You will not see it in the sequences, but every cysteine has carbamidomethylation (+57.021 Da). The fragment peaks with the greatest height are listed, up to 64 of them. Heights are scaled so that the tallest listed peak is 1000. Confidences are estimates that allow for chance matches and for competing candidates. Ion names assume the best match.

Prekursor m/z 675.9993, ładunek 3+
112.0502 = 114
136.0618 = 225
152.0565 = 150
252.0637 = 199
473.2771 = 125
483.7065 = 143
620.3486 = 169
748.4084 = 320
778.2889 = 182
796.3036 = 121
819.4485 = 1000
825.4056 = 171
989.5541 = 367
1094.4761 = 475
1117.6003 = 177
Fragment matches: 473.2771 [y4], 620.3486 [y5], 748.4084 [y6], 819.4485 [y7], 989.5541 [y9], 1117.6003 [y11], 796.3036 [b8], 483.7065 [b10^2+], 1094.4761 [b12], 778.2889 [b8-18]
Possible sequences:
1. RAS[+79.9663]DGAASLGAGIAQFNALR [0.85]
2. RASDGAAS[+79.9663]LGAGIAQFNALR [0.05]
Mass error: -1.6 ppm
Cleavages seen: 9 of 19
Source protein: non-specific serine/threonine protein kinase (A0A913XQ92)
Position in protein: 520-539
Protein's organism: Exaiptasia diaphana
Measured neutral mass: 2024.976 Da
Order taken from the database: R1-S8, N17-R20

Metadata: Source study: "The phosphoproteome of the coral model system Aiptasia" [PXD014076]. This sample is of Exaiptasia diaphana origin. Phosphoproteomics of the sea anemone Aiptasia comparing aposymbiotic (symbiont-free) and symbiotic anemones. Recorded for this sample: material: whole anemones; extract: TiO2 phosphopeptide enrichment after high pH fractionation. The protease used was trypsin. Charge deconvolution was applied to those fragments whose charge was readable.